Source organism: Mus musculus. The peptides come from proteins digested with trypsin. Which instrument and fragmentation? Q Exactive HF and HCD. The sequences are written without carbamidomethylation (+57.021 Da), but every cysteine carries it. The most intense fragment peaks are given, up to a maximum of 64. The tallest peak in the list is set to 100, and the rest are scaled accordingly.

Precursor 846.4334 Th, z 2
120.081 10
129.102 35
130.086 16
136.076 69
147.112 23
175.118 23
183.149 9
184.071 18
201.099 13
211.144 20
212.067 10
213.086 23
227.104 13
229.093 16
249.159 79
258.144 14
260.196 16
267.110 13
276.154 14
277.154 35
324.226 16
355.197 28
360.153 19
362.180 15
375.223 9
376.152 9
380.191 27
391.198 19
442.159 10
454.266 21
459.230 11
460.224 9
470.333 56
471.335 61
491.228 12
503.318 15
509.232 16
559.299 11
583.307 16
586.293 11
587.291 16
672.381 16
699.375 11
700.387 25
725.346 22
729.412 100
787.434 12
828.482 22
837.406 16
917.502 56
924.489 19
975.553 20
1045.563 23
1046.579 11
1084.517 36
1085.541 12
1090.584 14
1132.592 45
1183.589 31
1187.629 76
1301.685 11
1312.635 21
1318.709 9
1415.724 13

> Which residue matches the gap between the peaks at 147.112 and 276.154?
The interval measures 129.042 and matches glutamate (E), residue mass 129.043.

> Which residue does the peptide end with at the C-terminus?
It is lysine (K).

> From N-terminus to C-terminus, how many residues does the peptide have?
Peptide length = 14 residues.

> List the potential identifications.
YINNPDFVPEKVEK, 0.99

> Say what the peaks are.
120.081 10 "immonium F"
129.102 35 "y1-H2O"
130.086 16 "y1-NH3"
136.076 69 "immonium Y"
147.112 23 "y1"
175.118 23 "?"
183.149 9 "?"
184.071 18 "?"
201.099 13 "?"
211.144 20 "?"
212.067 10 "?"
213.086 23 "?"
227.104 13 "?"
229.093 16 "?"
249.159 79 "a2"
258.144 14 "y2-H2O"
260.196 16 "?"
267.110 13 "?"
276.154 14 "y2"
277.154 35 "b2"
324.226 16 "?"
355.197 28 "int(PEK)"
360.153 19 "int(PDF)"
362.180 15 "?"
375.223 9 "y3"
376.152 9 "?"
380.191 27 "?"
391.198 19 "b3"
442.159 10 "?"
454.266 21 "int(VPEK)"
459.230 11 "?"
460.224 9 "?"
470.333 56 "?"
471.335 61 "?"
491.228 12 "?"
503.318 15 "y4"
509.232 16 "?"
559.299 11 "?"
583.307 16 "int(PEKVE)"
586.293 11 "?"
587.291 16 "?"
672.381 16 "?"
699.375 11 "?"
700.387 25 "?"
725.346 22 "?"
729.412 100 "y6"
787.434 12 "?"
828.482 22 "y7"
837.406 16 "?"
917.502 56 "?"
924.489 19 "?"
975.553 20 "y8"
1045.563 23 "?"
1046.579 11 "?"
1084.517 36 "?"
1085.541 12 "?"
1090.584 14 "y9"
1132.592 45 "?"
1183.589 31 "?"
1187.629 76 "y10"
1301.685 11 "y11"
1312.635 21 "?"
1318.709 9 "?"
1415.724 13 "y12"

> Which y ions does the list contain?
y1, y2, y3, y4, y6, y7, y8, y9, y10, y11 and y12.

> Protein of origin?
Dynein, axonemal, heavy chain 6 (Dnah6, E9Q0B6), residues 2855 to 2868.